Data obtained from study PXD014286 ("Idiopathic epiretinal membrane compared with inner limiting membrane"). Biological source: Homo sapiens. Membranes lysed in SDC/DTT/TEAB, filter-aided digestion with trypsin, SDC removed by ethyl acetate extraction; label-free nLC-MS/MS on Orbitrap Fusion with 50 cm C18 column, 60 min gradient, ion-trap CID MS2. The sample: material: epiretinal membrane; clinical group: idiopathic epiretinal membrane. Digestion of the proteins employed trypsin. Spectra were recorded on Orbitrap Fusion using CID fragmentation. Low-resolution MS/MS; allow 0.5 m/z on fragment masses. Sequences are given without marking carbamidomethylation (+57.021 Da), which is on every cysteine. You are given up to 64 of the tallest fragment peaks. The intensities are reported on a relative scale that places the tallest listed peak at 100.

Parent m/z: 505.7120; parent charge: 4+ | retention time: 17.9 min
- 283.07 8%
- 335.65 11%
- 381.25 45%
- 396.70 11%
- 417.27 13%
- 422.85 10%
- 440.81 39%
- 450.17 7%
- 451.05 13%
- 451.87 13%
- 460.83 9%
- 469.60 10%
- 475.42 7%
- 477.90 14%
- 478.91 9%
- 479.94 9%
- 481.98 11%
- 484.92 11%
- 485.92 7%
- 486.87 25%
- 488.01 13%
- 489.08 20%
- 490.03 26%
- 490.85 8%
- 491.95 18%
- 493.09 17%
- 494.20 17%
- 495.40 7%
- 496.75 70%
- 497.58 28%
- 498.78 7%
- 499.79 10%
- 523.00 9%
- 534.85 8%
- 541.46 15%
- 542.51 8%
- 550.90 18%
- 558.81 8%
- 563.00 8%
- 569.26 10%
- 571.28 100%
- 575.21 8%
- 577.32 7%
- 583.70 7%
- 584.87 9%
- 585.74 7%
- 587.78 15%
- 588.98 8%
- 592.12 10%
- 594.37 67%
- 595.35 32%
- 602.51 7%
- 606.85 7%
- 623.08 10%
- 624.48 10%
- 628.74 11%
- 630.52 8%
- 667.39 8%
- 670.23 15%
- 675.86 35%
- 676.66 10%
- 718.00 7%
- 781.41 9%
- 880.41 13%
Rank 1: CHQDEYSQQIVCHCR (prob. 98%)
Modifications: only the fixed ones; Elemental formula: C80H122N28O28S3; Intensity explained: 20%; Cleavages seen: 5 of 14; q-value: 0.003
Fragment assignments: 422.85 -> y6(2+); 486.87 -> y7(2+); 550.90 -> y8(2+); 594.37 -> y9(2+); 675.86 -> y10(2+); 670.23 -> b5; 335.65 -> b5(2+); 417.27 -> b6(2+); 460.83 -> b7(2+)